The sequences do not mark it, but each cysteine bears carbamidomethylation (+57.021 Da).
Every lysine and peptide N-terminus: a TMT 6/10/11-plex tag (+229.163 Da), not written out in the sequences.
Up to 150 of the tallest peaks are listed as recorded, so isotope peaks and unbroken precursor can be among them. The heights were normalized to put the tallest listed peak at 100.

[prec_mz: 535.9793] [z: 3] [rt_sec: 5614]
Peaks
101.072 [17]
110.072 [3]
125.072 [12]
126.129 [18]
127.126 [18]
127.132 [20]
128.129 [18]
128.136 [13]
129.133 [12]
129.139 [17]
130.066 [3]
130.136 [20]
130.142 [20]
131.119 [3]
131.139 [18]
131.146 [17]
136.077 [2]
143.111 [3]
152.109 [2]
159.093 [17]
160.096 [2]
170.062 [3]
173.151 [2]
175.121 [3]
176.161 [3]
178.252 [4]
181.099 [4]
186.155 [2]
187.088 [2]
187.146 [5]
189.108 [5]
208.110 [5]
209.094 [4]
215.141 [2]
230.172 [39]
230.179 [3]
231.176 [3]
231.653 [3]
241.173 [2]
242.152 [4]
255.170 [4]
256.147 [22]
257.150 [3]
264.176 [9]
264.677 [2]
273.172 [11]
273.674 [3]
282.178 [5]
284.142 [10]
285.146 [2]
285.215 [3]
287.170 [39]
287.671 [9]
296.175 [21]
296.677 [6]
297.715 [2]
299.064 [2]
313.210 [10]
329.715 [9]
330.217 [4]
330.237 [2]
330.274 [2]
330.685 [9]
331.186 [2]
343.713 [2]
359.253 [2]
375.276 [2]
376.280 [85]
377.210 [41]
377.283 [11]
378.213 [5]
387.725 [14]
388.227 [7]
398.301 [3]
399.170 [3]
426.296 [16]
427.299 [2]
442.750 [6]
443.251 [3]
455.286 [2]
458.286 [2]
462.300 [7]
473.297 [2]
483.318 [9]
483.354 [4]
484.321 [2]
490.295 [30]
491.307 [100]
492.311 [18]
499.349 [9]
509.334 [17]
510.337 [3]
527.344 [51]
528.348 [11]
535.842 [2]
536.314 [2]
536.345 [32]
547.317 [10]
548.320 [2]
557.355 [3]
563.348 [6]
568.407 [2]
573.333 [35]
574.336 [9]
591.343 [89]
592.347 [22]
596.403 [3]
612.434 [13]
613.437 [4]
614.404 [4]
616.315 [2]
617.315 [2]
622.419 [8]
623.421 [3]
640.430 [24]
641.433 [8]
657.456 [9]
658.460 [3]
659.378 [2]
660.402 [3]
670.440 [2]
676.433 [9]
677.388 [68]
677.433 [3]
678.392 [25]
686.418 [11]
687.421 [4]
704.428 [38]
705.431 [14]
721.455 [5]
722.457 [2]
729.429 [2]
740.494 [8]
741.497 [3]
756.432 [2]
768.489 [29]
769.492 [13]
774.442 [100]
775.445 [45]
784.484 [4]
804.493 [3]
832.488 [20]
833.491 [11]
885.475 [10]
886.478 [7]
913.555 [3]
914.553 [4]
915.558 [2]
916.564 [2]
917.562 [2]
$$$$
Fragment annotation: 101.072: imm(Q) | 126.129: reporter | 127.126: reporter | 127.132: reporter | 128.129: reporter | 128.136: reporter | 129.133: reporter | 129.139: reporter | 130.136: reporter | 130.142: reporter | 131.139: reporter | 131.146: reporter | 159.093: imm(W) | 160.096: imm(W) iso1 | 187.146: internal LT-CO | 215.141: internal LT | 230.172: tag ion | 231.176: tag ion iso1 | 242.152: internal IQ | 256.147: internal PW-CO | 257.150: internal PW-CO iso1 | 284.142: internal PW | 285.146: internal PW iso1 | 330.685: y3-NH3++ | 331.186: y3-NH3++ iso1 | 359.253: y1-NH3 | 376.280: y1 | 377.210: b1 | 377.283: y1 iso1 | 378.213: b1 iso1 | 387.725: y4++ | 388.227: y4++ iso1 | 399.170: internal PWD | 426.296: b2-CH4SO | 427.299: b2-CH4SO iso1 | 442.750: y5-H2O++ | 443.251: y5-H2O++ iso1 | 462.300: a2 | 473.297: y2-H2O | 490.295: b2 | 491.307: y2 | 492.311: y2 iso1 | 527.344: b3-CH4SO | 528.348: b3-CH4SO iso1 | 563.348: a3 | 573.333: b3-H2O | 574.336: b3-H2O iso1 | 591.343: b3 | 592.347: b3 iso1 | 640.430: b4-CH4SO | 641.433: b4-CH4SO iso1 | 659.378: y3-H2O | 676.433: a4 | 677.388: y3 | 677.433: a4 iso1 | 678.392: y3 iso1 | 686.418: b4-H2O | 687.421: b4-H2O iso1 | 704.428: b4 | 705.431: b4 iso1 | 756.432: y4-H2O | 768.489: b5-CH4SO | 769.492: b5-CH4SO iso1 | 774.442: y4 | 775.445: y4 iso1 | 804.493: a5 | 832.488: b5 | 833.491: b5 iso1 | 885.475: y5-NH3 | 886.478: y5-NH3 iso1
Best match: M(+15.99)LTIQPWDK, probability 99%
Mods: oxidation on M1
Calculated monoisotopic mass: 1604.9002 Da
Mass error: +9.9 ppm
Cleavages seen: 8 of 8
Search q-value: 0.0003
Protein match: Ribosome-recycling factor (frr, B8FRG2)
Protein positions: 64-72
Order not shown by the fragments: none

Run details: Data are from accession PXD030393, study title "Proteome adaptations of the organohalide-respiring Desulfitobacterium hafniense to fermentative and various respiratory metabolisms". The sample material stems from Desulfitobacterium hafniense DCB-2. Experimental condition: strain: DCB-2; material: cells; extract: OFF-Gel peptide fraction; fraction: 05. Digestion: trypsin. Tandem mass spectra were obtained on Orbitrap Fusion Lumos by means of HCD fragmentation.